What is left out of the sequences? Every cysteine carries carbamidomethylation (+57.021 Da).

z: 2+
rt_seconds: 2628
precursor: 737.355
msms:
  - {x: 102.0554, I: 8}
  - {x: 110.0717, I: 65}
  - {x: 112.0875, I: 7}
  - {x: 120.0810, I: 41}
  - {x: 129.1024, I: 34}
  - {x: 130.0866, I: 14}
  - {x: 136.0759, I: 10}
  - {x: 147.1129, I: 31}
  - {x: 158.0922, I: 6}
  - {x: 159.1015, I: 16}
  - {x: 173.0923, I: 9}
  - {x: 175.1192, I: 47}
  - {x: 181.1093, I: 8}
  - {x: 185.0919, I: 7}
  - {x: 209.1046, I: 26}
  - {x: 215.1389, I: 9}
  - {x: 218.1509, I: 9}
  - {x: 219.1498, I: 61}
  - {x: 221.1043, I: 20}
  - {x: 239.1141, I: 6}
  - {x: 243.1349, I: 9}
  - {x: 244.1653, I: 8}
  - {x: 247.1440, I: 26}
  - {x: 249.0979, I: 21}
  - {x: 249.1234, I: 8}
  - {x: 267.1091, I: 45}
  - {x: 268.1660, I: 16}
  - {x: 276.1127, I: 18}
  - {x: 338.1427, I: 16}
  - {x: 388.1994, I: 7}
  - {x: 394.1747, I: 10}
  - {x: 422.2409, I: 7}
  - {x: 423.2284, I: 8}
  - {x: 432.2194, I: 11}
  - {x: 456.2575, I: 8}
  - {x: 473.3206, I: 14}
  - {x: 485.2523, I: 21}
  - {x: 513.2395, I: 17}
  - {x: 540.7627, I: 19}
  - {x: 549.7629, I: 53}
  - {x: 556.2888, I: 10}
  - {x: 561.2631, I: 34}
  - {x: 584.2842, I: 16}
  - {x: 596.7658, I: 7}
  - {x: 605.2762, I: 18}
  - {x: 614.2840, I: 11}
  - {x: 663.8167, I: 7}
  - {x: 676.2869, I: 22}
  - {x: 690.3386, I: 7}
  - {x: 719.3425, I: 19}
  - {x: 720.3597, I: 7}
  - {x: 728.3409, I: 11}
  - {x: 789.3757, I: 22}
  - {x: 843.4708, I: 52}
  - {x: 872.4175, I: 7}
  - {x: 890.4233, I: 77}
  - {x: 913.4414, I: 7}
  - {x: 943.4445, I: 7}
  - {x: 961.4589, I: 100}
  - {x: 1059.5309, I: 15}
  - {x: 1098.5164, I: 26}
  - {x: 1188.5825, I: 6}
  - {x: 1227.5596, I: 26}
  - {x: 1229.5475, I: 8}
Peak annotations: [(175.1192, "y1 +R"), (432.2194, "y3 +QE"), (561.2631, "y4 +E"), (676.2869, "y5 +D"), (789.3757, "y6 +L"), (890.4233, "y7 +T"), (961.4589, "y8 +A"), (1098.5164, "y9 +H"), (549.7629, "y9++"), (1227.5596, "y10 +E"), (614.2840, "y10++"), (663.8167, "y11++ +V"), (247.1440, "b2 +FV"), (584.2842, "b5 +EHA"), (913.4414, "b8 +TLD"), (158.0922, "y1-NH3"), (872.4175, "y7-H2O"), (943.4445, "y8-H2O"), (540.7627, "y9-H2O++"), (605.2762, "y10-H2O++"), (219.1498, "a2"), (556.2888, "a5"), (728.3409, "precursor-H2O++"), (173.0923, "AT internal"), (181.1093, "HA-CO internal"), (209.1046, "HA internal"), (215.1389, "TL internal"), (239.1141, "EH-CO internal"), (249.0979, "EH-H2O internal"), (267.1091, "EH internal"), (102.0554, "imm. E"), (110.0717, "imm. H"), (112.0875, "imm. R-NH3"), (120.0810, "imm. F")]
Proposed sequence: FVEHATLDEQER (secure)
Mods: none
Explained intensity: 67%
Bonds covered: 10 of 11
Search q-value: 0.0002
Protein's organism: Caenorhabditis elegans
Order taken from the database: Q10-E11

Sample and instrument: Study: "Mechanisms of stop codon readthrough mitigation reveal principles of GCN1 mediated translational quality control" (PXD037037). Species in the dataset: Caenorhabditis elegans and Homo sapiens. The digest was prepared with trypsin. Acquisition details: instrument Q Exactive HF, fragmentation HCD.